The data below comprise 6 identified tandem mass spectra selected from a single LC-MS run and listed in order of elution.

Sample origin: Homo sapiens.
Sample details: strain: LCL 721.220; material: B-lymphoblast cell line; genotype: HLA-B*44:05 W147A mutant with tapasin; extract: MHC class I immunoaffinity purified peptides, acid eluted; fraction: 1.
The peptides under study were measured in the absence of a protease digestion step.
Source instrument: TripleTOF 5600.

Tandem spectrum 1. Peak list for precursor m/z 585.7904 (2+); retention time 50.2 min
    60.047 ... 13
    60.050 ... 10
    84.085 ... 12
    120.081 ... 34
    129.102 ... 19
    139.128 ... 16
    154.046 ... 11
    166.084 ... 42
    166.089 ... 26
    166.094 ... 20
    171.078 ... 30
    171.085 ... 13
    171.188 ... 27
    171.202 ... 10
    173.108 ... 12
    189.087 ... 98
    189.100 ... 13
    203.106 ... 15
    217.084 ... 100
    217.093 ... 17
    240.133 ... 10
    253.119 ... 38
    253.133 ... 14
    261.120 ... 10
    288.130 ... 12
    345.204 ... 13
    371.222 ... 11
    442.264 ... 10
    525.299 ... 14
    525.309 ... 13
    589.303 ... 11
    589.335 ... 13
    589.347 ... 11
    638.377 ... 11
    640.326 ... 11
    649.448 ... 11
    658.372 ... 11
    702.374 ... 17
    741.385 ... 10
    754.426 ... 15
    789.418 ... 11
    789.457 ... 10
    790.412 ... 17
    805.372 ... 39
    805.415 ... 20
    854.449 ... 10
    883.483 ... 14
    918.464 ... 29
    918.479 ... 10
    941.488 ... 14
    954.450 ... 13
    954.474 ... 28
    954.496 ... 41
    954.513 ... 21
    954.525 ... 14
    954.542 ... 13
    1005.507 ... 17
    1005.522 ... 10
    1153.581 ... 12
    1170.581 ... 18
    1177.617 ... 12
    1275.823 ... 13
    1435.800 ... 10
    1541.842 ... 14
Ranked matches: {"SEAEKIM[Oxidation]LSF": "near certain"}
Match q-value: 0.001
Assignments:
    60.047 ... 13 "?"
    60.050 ... 10 "?"
    84.085 ... 12 "?"
    120.081 ... 34 "F immonium"
    129.102 ... 19 "?"
    139.128 ... 16 "?"
    154.046 ... 11 "?"
    166.084 ... 42 "y1"
    166.089 ... 26 "?"
    166.094 ... 20 "?"
    171.078 ... 30 "?"
    171.085 ... 13 "?"
    171.188 ... 27 "?"
    171.202 ... 10 "?"
    173.108 ... 12 "?"
    189.087 ... 98 "a2"
    189.100 ... 13 "?"
    203.106 ... 15 "?"
    217.084 ... 100 "b2"
    217.093 ... 17 "?"
    240.133 ... 10 "?"
    253.119 ... 38 "y2"
    253.133 ... 14 "?"
    261.120 ... 10 "?"
    288.130 ... 12 "?"
    345.204 ... 13 "?"
    371.222 ... 11 "?"
    442.264 ... 10 "int AEKI"
    525.299 ... 14 "?"
    525.309 ... 13 "?"
    589.303 ... 11 "?"
    589.335 ... 13 "?"
    589.347 ... 11 "?"
    638.377 ... 11 "?"
    640.326 ... 11 "b6-H2O"
    649.448 ... 11 "?"
    658.372 ... 11 "?"
    702.374 ... 17 "?"
    741.385 ... 10 "b7-CH4SO"
    754.426 ... 15 "y6"
    789.418 ... 11 "?"
    789.457 ... 10 "?"
    790.412 ... 17 "?"
    805.372 ... 39 "b7"
    805.415 ... 20 "?"
    854.449 ... 10 "?"
    883.483 ... 14 "?"
    918.464 ... 29 "b8"
    918.479 ... 10 "?"
    941.488 ... 14 "?"
    954.450 ... 13 "?"
    954.474 ... 28 "?"
    954.496 ... 41 "y8"
    954.513 ... 21 "?"
    954.525 ... 14 "?"
    954.542 ... 13 "?"
    1005.507 ... 17 "b9"
    1005.522 ... 10 "?"
    1153.581 ... 12 "?"
    1170.581 ... 18 "prec"
    1177.617 ... 12 "?"
    1275.823 ... 13 "?"
    1435.800 ... 10 "?"
    1541.842 ... 14 "?"

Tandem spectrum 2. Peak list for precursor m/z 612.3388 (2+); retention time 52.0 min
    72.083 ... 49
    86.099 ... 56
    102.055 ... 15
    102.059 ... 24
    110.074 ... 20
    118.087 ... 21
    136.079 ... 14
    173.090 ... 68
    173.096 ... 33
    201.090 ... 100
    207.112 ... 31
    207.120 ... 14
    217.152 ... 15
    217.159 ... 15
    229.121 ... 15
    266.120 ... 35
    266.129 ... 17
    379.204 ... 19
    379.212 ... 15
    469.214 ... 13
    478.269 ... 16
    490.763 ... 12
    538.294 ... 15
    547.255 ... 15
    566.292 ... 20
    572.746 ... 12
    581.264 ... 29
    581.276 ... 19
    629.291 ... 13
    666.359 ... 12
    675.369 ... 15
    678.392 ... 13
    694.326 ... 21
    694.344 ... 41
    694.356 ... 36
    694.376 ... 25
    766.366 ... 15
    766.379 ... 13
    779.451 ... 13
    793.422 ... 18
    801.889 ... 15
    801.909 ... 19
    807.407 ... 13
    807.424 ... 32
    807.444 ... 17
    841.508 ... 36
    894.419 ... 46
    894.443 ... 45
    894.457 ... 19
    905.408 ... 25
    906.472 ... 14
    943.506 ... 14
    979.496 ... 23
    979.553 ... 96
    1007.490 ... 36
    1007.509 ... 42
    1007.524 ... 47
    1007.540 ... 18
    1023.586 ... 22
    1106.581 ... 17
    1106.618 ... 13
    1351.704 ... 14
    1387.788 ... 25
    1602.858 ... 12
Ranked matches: {"AEIDSIHQLVV": "near certain"}
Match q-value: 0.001
Assignments:
    72.083 ... 49 "V immonium"
    86.099 ... 56 "L/I immonium"
    102.055 ... 15 "E immonium"
    102.059 ... 24 "?"
    110.074 ... 20 "H immonium"
    118.087 ... 21 "y1"
    136.079 ... 14 "?"
    173.090 ... 68 "a2"
    173.096 ... 33 "?"
    201.090 ... 100 "b2"
    207.112 ... 31 "?"
    207.120 ... 14 "?"
    217.152 ... 15 "y2"
    217.159 ... 15 "?"
    229.121 ... 15 "?"
    266.120 ... 35 "?"
    266.129 ... 17 "?"
    379.204 ... 19 "?"
    379.212 ... 15 "int IHQ"
    469.214 ... 13 "?"
    478.269 ... 16 "?"
    490.763 ... 12 "?"
    538.294 ... 15 "?"
    547.255 ... 15 "?"
    566.292 ... 20 "?"
    572.746 ... 12 "?"
    581.264 ... 29 "?"
    581.276 ... 19 "?"
    629.291 ... 13 "?"
    666.359 ... 12 "?"
    675.369 ... 15 "?"
    678.392 ... 13 "?"
    694.326 ... 21 "?"
    694.344 ... 41 "?"
    694.356 ... 36 "?"
    694.376 ... 25 "?"
    766.366 ... 15 "?"
    766.379 ... 13 "b7"
    779.451 ... 13 "?"
    793.422 ... 18 "?"
    801.889 ... 15 "?"
    801.909 ... 19 "?"
    807.407 ... 13 "?"
    807.424 ... 32 "?"
    807.444 ... 17 "?"
    841.508 ... 36 "?"
    894.419 ... 46 "?"
    894.443 ... 45 "b8"
    894.457 ... 19 "?"
    905.408 ... 25 "?"
    906.472 ... 14 "?"
    943.506 ... 14 "?"
    979.496 ... 23 "?"
    979.553 ... 96 "?"
    1007.490 ... 36 "?"
    1007.509 ... 42 "b9"
    1007.524 ... 47 "?"
    1007.540 ... 18 "?"
    1023.586 ... 22 "y9"
    1106.581 ... 17 "b10"
    1106.618 ... 13 "?"
    1351.704 ... 14 "?"
    1387.788 ... 25 "?"
    1602.858 ... 12 "?"

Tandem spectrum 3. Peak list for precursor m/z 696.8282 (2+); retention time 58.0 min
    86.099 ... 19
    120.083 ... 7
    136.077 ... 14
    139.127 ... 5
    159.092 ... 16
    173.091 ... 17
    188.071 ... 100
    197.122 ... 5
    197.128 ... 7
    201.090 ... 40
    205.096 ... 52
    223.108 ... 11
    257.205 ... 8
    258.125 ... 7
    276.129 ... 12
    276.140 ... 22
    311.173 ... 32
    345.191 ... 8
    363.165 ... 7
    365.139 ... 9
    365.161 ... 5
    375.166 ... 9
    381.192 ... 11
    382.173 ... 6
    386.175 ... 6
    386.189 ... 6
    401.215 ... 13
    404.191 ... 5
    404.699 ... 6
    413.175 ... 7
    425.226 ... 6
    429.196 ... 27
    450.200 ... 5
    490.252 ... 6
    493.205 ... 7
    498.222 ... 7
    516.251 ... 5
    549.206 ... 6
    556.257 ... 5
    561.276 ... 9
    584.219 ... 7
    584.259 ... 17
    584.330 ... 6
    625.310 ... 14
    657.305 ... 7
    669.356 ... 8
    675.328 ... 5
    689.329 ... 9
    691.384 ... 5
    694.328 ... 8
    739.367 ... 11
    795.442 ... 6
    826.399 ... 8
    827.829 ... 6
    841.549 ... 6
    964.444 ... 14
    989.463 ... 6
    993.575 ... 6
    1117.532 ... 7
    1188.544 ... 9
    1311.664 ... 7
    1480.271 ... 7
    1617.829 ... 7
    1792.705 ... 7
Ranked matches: {"AELDPVNSYQAW": "near certain"}
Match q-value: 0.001
Assignments:
    86.099 ... 19 "L/I immonium"
    120.083 ... 7 "?"
    136.077 ... 14 "Y immonium"
    139.127 ... 5 "?"
    159.092 ... 16 "W immonium"
    173.091 ... 17 "a2"
    188.071 ... 100 "?"
    197.122 ... 5 "?"
    197.128 ... 7 "?"
    201.090 ... 40 "b2"
    205.096 ... 52 "y1"
    223.108 ... 11 "?"
    257.205 ... 8 "?"
    258.125 ... 7 "y2-H2O"
    276.129 ... 12 "y2"
    276.140 ... 22 "?"
    311.173 ... 32 "?"
    345.191 ... 8 "?"
    363.165 ... 7 "int YQA"
    365.139 ... 9 "?"
    365.161 ... 5 "?"
    375.166 ... 9 "?"
    381.192 ... 11 "?"
    382.173 ... 6 "?"
    386.175 ... 6 "?"
    386.189 ... 6 "?"
    401.215 ... 13 "?"
    404.191 ... 5 "y3"
    404.699 ... 6 "?"
    413.175 ... 7 "?"
    425.226 ... 6 "?"
    429.196 ... 27 "b4"
    450.200 ... 5 "?"
    490.252 ... 6 "?"
    493.205 ... 7 "int NSYQ"
    498.222 ... 7 "?"
    516.251 ... 5 "?"
    549.206 ... 6 "?"
    556.257 ... 5 "?"
    561.276 ... 9 "?"
    584.219 ... 7 "?"
    584.259 ... 17 "?"
    584.330 ... 6 "?"
    625.310 ... 14 "b6"
    657.305 ... 7 "?"
    669.356 ... 8 "?"
    675.328 ... 5 "?"
    689.329 ... 9 "?"
    691.384 ... 5 "?"
    694.328 ... 8 "?"
    739.367 ... 11 "b7"
    795.442 ... 6 "?"
    826.399 ... 8 "b8"
    827.829 ... 6 "?"
    841.549 ... 6 "?"
    964.444 ... 14 "y8"
    989.463 ... 6 "b9"
    993.575 ... 6 "?"
    1117.532 ... 7 "b10"
    1188.544 ... 9 "b11"
    1311.664 ... 7 "?"
    1480.271 ... 7 "?"
    1617.829 ... 7 "?"
    1792.705 ... 7 "?"

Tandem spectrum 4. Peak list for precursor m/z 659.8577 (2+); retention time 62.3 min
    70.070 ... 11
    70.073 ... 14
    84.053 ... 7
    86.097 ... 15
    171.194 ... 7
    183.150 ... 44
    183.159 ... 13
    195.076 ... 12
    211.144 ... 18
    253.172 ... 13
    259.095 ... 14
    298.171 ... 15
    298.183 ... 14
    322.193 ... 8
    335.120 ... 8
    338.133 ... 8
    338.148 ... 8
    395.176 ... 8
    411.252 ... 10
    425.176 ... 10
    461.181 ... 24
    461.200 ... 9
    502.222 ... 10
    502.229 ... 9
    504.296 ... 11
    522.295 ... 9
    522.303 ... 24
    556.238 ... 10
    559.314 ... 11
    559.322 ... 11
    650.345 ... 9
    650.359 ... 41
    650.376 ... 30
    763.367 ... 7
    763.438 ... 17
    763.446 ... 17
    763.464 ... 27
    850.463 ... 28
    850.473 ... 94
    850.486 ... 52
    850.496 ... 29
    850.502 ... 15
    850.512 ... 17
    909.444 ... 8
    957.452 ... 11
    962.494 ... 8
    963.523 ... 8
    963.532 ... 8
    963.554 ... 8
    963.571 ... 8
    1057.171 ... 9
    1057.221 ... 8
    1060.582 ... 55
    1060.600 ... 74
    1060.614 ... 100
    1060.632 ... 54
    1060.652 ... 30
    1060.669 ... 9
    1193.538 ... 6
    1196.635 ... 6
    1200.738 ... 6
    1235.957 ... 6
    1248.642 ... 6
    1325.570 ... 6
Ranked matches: {"EEPLSIQSLRF": "near certain"}
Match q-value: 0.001
Assignments:
    70.070 ... 11 "?"
    70.073 ... 14 "?"
    84.053 ... 7 "?"
    86.097 ... 15 "L/I immonium"
    171.194 ... 7 "?"
    183.150 ... 44 "?"
    183.159 ... 13 "?"
    195.076 ... 12 "?"
    211.144 ... 18 "?"
    253.172 ... 13 "?"
    259.095 ... 14 "b2"
    298.171 ... 15 "?"
    298.183 ... 14 "?"
    322.193 ... 8 "y2"
    335.120 ... 8 "?"
    338.133 ... 8 "b3-H2O"
    338.148 ... 8 "?"
    395.176 ... 8 "?"
    411.252 ... 10 "?"
    425.176 ... 10 "?"
    461.181 ... 24 "?"
    461.200 ... 9 "?"
    502.222 ... 10 "?"
    502.229 ... 9 "?"
    504.296 ... 11 "y4-H2O"
    522.295 ... 9 "y9-NH3++"
    522.303 ... 24 "y4"
    556.238 ... 10 "?"
    559.314 ... 11 "?"
    559.322 ... 11 "?"
    650.345 ... 9 "?"
    650.359 ... 41 "y5"
    650.376 ... 30 "?"
    763.367 ... 7 "?"
    763.438 ... 17 "?"
    763.446 ... 17 "y6"
    763.464 ... 27 "?"
    850.463 ... 28 "?"
    850.473 ... 94 "y7"
    850.486 ... 52 "?"
    850.496 ... 29 "?"
    850.502 ... 15 "?"
    850.512 ... 17 "?"
    909.444 ... 8 "?"
    957.452 ... 11 "?"
    962.494 ... 8 "?"
    963.523 ... 8 "?"
    963.532 ... 8 "?"
    963.554 ... 8 "y8"
    963.571 ... 8 "?"
    1057.171 ... 9 "?"
    1057.221 ... 8 "?"
    1060.582 ... 55 "?"
    1060.600 ... 74 "?"
    1060.614 ... 100 "y9"
    1060.632 ... 54 "?"
    1060.652 ... 30 "?"
    1060.669 ... 9 "?"
    1193.538 ... 6 "?"
    1196.635 ... 6 "?"
    1200.738 ... 6 "?"
    1235.957 ... 6 "?"
    1248.642 ... 6 "?"
    1325.570 ... 6 "?"

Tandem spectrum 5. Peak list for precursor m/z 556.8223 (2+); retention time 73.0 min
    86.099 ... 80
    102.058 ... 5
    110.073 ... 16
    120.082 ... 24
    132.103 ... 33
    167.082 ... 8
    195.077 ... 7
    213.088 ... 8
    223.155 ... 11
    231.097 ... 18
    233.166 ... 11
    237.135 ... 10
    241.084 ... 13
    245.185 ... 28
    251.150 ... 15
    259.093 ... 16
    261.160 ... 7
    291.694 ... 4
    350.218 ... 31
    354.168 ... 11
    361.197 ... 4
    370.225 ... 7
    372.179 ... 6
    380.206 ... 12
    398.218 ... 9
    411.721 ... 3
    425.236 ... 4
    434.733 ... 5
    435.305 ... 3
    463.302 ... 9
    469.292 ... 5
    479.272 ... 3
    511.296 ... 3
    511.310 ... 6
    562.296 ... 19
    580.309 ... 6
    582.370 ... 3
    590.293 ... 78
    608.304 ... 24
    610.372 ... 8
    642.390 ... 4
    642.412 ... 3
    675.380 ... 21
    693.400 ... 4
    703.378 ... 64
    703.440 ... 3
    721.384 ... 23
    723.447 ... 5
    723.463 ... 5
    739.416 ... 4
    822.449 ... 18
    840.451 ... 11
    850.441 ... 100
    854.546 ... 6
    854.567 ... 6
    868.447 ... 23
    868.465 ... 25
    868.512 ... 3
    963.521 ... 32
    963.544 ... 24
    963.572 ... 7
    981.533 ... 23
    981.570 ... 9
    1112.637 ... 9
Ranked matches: {"EELVHIFLL": "near certain"}
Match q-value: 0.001
Assignments:
    86.099 ... 80 "L/I immonium"
    102.058 ... 5 "?"
    110.073 ... 16 "H immonium"
    120.082 ... 24 "F immonium"
    132.103 ... 33 "y1"
    167.082 ... 8 "?"
    195.077 ... 7 "?"
    213.088 ... 8 "?"
    223.155 ... 11 "int HI-CO"
    231.097 ... 18 "a2"
    233.166 ... 11 "int IF-CO"
    237.135 ... 10 "int VH"
    241.084 ... 13 "b2-H2O"
    245.185 ... 28 "y2"
    251.150 ... 15 "int HI"
    259.093 ... 16 "b2"
    261.160 ... 7 "int IF"
    291.694 ... 4 "?"
    350.218 ... 31 "int LVH"
    354.168 ... 11 "b3-H2O"
    361.197 ... 4 "b6++"
    370.225 ... 7 "?"
    372.179 ... 6 "b3"
    380.206 ... 12 "?"
    398.218 ... 9 "int HIF"
    411.721 ... 3 "?"
    425.236 ... 4 "?"
    434.733 ... 5 "b7++"
    435.305 ... 3 "?"
    463.302 ... 9 "int LVHI"
    469.292 ... 5 "?"
    479.272 ... 3 "?"
    511.296 ... 3 "?"
    511.310 ... 6 "?"
    562.296 ... 19 "?"
    580.309 ... 6 "a5"
    582.370 ... 3 "?"
    590.293 ... 78 "b5-H2O"
    608.304 ... 24 "b5"
    610.372 ... 8 "?"
    642.390 ... 4 "y5"
    642.412 ... 3 "?"
    675.380 ... 21 "?"
    693.400 ... 4 "?"
    703.378 ... 64 "b6-H2O"
    703.440 ... 3 "?"
    721.384 ... 23 "b6"
    723.447 ... 5 "?"
    723.463 ... 5 "?"
    739.416 ... 4 "?"
    822.449 ... 18 "?"
    840.451 ... 11 "?"
    850.441 ... 100 "b7-H2O"
    854.546 ... 6 "y7"
    854.567 ... 6 "?"
    868.447 ... 23 "?"
    868.465 ... 25 "b7"
    868.512 ... 3 "?"
    963.521 ... 32 "b8-H2O"
    963.544 ... 24 "?"
    963.572 ... 7 "?"
    981.533 ... 23 "b8"
    981.570 ... 9 "?"
    1112.637 ... 9 "prec"

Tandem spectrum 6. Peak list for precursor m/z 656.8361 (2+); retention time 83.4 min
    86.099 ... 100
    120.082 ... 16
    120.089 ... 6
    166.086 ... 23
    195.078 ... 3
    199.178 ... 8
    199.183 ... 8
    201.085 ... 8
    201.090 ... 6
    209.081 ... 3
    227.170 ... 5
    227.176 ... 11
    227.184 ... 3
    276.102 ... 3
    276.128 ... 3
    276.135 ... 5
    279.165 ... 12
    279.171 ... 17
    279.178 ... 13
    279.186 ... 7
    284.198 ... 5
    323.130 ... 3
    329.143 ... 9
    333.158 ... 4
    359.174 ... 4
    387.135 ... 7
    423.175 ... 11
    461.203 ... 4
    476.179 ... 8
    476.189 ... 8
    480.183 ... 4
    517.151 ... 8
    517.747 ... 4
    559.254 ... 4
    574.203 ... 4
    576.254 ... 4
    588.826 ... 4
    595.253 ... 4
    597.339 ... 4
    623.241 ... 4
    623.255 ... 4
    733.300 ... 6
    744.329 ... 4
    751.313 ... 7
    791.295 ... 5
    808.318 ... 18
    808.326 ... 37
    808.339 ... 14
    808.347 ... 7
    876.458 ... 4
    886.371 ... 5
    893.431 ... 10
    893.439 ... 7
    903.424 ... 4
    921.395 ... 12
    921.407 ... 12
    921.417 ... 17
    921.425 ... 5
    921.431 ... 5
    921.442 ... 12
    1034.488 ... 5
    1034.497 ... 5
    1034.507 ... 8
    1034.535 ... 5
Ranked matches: {"AEQM[Oxidation]FQGIILF": "near certain"}
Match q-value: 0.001
Assignments:
    86.099 ... 100 "L/I immonium"
    120.082 ... 16 "F immonium"
    120.089 ... 6 "?"
    166.086 ... 23 "y1"
    195.078 ... 3 "?"
    199.178 ... 8 "?"
    199.183 ... 8 "?"
    201.085 ... 8 "b2"
    201.090 ... 6 "?"
    209.081 ... 3 "?"
    227.170 ... 5 "?"
    227.176 ... 11 "int II"
    227.184 ... 3 "?"
    276.102 ... 3 "int QM[Oxidation]"
    276.128 ... 3 "?"
    276.135 ... 5 "int FQ"
    279.165 ... 12 "?"
    279.171 ... 17 "y2"
    279.178 ... 13 "?"
    279.186 ... 7 "?"
    284.198 ... 5 "int GII"
    323.130 ... 3 "?"
    329.143 ... 9 "b3"
    333.158 ... 4 "int FQG"
    359.174 ... 4 "?"
    387.135 ... 7 "?"
    423.175 ... 11 "?"
    461.203 ... 4 "?"
    476.179 ... 8 "b4"
    476.189 ... 8 "?"
    480.183 ... 4 "?"
    517.151 ... 8 "?"
    517.747 ... 4 "?"
    559.254 ... 4 "b5-CH4SO"
    574.203 ... 4 "?"
    576.254 ... 4 "?"
    588.826 ... 4 "?"
    595.253 ... 4 "a5"
    597.339 ... 4 "?"
    623.241 ... 4 "?"
    623.255 ... 4 "b5"
    733.300 ... 6 "b6-H2O"
    744.329 ... 4 "b7-CH4SO"
    751.313 ... 7 "b6"
    791.295 ... 5 "b7-NH3"
    808.318 ... 18 "?"
    808.326 ... 37 "b7"
    808.339 ... 14 "?"
    808.347 ... 7 "?"
    876.458 ... 4 "?"
    886.371 ... 5 "?"
    893.431 ... 10 "?"
    893.439 ... 7 "?"
    903.424 ... 4 "?"
    921.395 ... 12 "?"
    921.407 ... 12 "?"
    921.417 ... 17 "b8"
    921.425 ... 5 "?"
    921.431 ... 5 "?"
    921.442 ... 12 "?"
    1034.488 ... 5 "?"
    1034.497 ... 5 "b9"
    1034.507 ... 8 "?"
    1034.535 ... 5 "?"